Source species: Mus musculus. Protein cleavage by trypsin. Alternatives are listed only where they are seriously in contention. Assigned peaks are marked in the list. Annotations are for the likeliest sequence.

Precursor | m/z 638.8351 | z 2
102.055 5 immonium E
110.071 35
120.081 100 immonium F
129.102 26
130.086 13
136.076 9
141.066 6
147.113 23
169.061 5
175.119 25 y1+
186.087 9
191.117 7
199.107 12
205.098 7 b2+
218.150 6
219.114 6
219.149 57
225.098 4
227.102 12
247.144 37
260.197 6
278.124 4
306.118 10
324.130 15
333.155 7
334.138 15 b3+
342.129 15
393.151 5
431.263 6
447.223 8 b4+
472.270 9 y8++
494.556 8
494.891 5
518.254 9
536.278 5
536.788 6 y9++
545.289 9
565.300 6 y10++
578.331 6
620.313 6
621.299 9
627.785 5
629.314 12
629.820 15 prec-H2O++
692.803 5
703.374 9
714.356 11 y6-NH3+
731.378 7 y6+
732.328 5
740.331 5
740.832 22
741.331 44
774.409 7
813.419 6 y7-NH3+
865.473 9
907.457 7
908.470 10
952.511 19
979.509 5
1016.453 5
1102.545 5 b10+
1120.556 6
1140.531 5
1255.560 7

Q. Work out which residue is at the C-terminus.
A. Residue: arginine (R).

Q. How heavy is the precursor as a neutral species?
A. 1275.656 Da, calculated as (m/z − 1.00728) × 2.

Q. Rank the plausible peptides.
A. {"FGELVAEEARR": 0.99}
Probably mixed in: EGHSSSLFGNIK (2+), giving 147.113 y1+, 260.197 y2+, 324.130 b3+, 431.263 y4+, 578.331 y5+, 865.473 y8+, 952.511 y9+